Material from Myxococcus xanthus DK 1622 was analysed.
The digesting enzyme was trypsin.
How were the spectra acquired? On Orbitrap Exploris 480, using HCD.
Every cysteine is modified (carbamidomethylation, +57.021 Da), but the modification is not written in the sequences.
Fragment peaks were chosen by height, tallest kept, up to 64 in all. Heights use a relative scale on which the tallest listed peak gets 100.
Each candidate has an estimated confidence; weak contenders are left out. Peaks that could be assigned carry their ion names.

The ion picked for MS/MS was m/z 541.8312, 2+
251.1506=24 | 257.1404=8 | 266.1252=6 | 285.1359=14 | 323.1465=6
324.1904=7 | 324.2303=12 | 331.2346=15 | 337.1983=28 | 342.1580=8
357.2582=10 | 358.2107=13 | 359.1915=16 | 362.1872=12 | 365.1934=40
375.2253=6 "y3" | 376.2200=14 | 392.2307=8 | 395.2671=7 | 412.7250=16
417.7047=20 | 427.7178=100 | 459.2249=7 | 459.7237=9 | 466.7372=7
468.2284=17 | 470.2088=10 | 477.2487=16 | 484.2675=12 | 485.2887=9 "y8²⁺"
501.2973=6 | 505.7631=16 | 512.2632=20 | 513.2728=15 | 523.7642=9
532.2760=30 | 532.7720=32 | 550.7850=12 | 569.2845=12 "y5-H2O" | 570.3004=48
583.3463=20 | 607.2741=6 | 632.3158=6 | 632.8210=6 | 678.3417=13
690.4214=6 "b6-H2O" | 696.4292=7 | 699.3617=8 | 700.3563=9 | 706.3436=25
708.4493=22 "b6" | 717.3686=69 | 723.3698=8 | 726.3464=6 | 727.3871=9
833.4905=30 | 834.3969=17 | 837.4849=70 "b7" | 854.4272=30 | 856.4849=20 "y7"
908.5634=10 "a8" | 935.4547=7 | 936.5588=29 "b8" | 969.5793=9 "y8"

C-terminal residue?
Lysine (K)

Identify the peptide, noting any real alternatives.
ILLRPDEVK
Chance of being right: 98%

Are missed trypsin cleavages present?
No missed sites.